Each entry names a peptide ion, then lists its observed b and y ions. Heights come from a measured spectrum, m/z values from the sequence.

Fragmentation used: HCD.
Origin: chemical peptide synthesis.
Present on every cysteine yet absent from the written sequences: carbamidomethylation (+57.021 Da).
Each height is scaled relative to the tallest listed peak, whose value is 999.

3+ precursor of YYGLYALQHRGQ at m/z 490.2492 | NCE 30
1) 571.807 999 = y10^2+
2) 653.339 390 = y11^2+
3) 147.076 320 = y1
4) 497.258 310 = y4
5) 625.316 300 = y5
6) 405.222 260 = y7^2+
7) 809.438 240 = y7
8) 738.401 230 = y6
9) 972.501 150 = y8
10) 360.199 100 = y3
11) 543.296 90 = y9^2+
12) 327.134 80 = b2
13) 369.704 70 = y6^2+
14) 384.155 40 = b3
15) 555.274 40 = b9^2+
16) 249.133 20 = y4^2+
17) 313.162 20 = y5^2+

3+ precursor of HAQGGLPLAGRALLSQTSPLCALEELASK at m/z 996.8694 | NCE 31
1) 209.103 999 = b2
2) 564.289 382 = b6
3) 234.145 309 = y2
4) 305.182 250 = y3
5) 1213.160 191 = y23^2+
6) 418.266 176 = y4
7) 879.984 162 = b18^2+
8) 1100.586 162 = b22^2+
9) 547.309 147 = y5
10) 147.113 132 = y1
11) 337.162 132 = b3
12) 676.351 132 = y6
13) 1230.640 132 = y11
14) 451.205 103 = b5
15) 678.399 103 = b14^2+
16) 621.857 88 = b13^2+
17) 785.944 88 = b16^2+
18) 860.472 88 = y8
19) 985.053 88 = b20^2+
20) 1221.650 88 = b24^2+
21) 1317.672 88 = y12
22) 394.183 73 = b4
23) 836.468 73 = b17^2+
24) 1020.503 73 = y9
25) 1326.723 73 = y26^2+
26) 1065.068 59 = b21^2+
27) 1390.752 59 = y27^2+
28) 774.426 44 = b8
29) 1157.128 44 = b23^2+
30) 1286.171 44 = b25^2+
31) 1418.720 44 = y13
32) 1421.748 44 = b28^2+
33) 721.915 29 = b15^2+

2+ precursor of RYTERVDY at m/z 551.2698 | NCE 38
1) 460.733 999 = b7^2+
2) 353.685 490 = b5^2+
3) 782.368 410 = y6
4) 945.431 390 = y7
5) 550.262 360 = b4
6) 297.108 210 = y2
7) 182.081 160 = y1
8) 421.219 160 = b3
9) 403.219 120 = b6^2+
10) 552.278 100 = y4
11) 320.172 90 = b2

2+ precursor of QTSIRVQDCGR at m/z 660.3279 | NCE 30
1) 392.171 999 = y3
2) 928.485 799 = b8
3) 175.119 100 = y1
4) 734.325 80 = y6
5) 635.257 60 = y5
6) 507.198 50 = y4
7) 230.114 30 = b2
8) 586.331 30 = b5
9) 1145.537 30 = b10
10) 545.775 20 = y9^2+
11) 813.458 20 = b7

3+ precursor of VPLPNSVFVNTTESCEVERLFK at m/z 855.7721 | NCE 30
1) 856.420 999 = y14^2+
2) 1128.552 918 = y19^2+
3) 197.128 408 = b2
4) 929.954 194 = y15^2+
5) 310.213 173 = b3
6) 1023.004 173 = y17^2+
7) 1080.551 173 = y8
8) 1185.094 153 = y20^2+
9) 1080.026 143 = y18^2+
10) 1167.583 112 = y9
11) 294.181 71 = y2
12) 584.295 71 = y9^2+
13) 979.488 71 = y16^2+
14) 147.113 61 = y1
15) 806.885 61 = y13^2+
16) 854.477 61 = b8
17) 1296.625 61 = y10
18) 1397.673 61 = y11
19) 563.366 51 = y4
20) 707.409 31 = b7
21) 791.477 31 = y6
22) 1136.568 31 = b20^2+
23) 407.265 20 = y3
24) 608.340 20 = b6
25) 692.409 20 = y5
26) 953.545 20 = b9
27) 1233.620 20 = y21^2+
28) 1498.721 20 = y12

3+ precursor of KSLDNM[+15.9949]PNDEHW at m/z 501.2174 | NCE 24
1) 797.321 999 = y6
2) 353.165 699 = b6^2+
3) 558.288 699 = b5
4) 399.164 599 = y6^2+
5) 705.324 280 = b6
6) 586.226 200 = y4
7) 700.269 110 = y5
8) 444.245 90 = b4
9) 472.682 80 = y7^2+
10) 587.217 70 = y9^2+
11) 279.648 60 = b5^2+
12) 342.156 60 = y2
13) 471.199 60 = y3
14) 205.097 50 = y1
15) 329.218 30 = b3
16) 458.713 30 = b8^2+
17) 529.703 30 = y8^2+
18) 516.227 20 = b9^2+
19) 649.278 20 = b11^2+
20) 216.134 10 = b2

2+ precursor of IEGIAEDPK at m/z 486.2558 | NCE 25
1) 729.378 999 = y7
2) 243.134 579 = b2
3) 244.166 539 = y2
4) 559.272 270 = y5
5) 858.420 260 = y8
6) 300.155 160 = b3
7) 728.346 100 = b7
8) 413.239 60 = b4
9) 488.235 40 = y4
10) 672.356 40 = y6
11) 359.193 30 = y3
12) 484.277 20 = b5
13) 147.113 10 = y1
14) 429.714 10 = y8^2+

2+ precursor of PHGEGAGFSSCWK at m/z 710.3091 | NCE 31
1) 667.287 999 = y5
2) 661.783 849 = y12^2+
3) 235.119 739 = b2
4) 1185.499 739 = y11
5) 999.435 270 = y9
6) 333.192 170 = y2
7) 871.377 170 = y7
8) 147.113 140 = y1
9) 580.255 130 = y4
10) 493.223 120 = y3
11) 1128.478 120 = y10
12) 753.331 60 = b8
13) 942.414 60 = y8
14) 1087.426 60 = b11
15) 292.140 50 = b3
16) 421.183 30 = b4
17) 549.242 30 = b6
18) 814.355 30 = y6
19) 1322.558 30 = y12
20) 478.204 20 = b5
21) 606.263 20 = b7

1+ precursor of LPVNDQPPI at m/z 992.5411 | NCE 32
1) 326.207 999 = y3
2) 667.341 390 = b6
3) 229.155 310 = y2
4) 539.282 240 = b5
5) 211.144 80 = b2
6) 424.255 60 = b4
7) 764.394 50 = b7
8) 310.213 40 = b3
9) 879.457 30 = y8

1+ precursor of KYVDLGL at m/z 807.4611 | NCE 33
1) 619.345 999 = b5
2) 506.261 819 = b4
3) 391.234 769 = b3
4) 676.366 260 = b6
5) 292.166 240 = b2
6) 302.207 200 = y3
7) 189.123 100 = y2

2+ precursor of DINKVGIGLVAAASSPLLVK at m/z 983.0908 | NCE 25
1) 570.325 999 = b5
2) 1225.751 839 = y13
3) 740.430 785 = b7
4) 956.578 624 = y10
5) 1395.857 500 = y15
6) 1055.646 410 = y11
7) 471.256 375 = b4
8) 910.536 357 = b9
9) 1009.604 357 = b10
10) 885.540 339 = y9
11) 869.035 321 = y18^2+
12) 627.346 285 = b6
13) 814.503 268 = y8
14) 569.402 250 = y5
15) 743.466 250 = y7
16) 812.014 214 = y17^2+
17) 1080.641 196 = b11
18) 343.161 178 = b3
19) 656.434 178 = y6
20) 1168.730 178 = y12
21) 910.038 161 = b19^2+
22) 246.181 143 = y2
23) 860.504 143 = b18^2+
24) 1151.678 125 = b12
25) 147.113 107 = y1
26) 797.452 107 = b8
27) 229.118 89 = b2
28) 359.265 89 = y3
29) 803.962 89 = b17^2+
30) 1222.715 89 = b13
31) 1338.836 89 = y14
32) 1494.925 71 = y16
33) 1309.747 54 = b14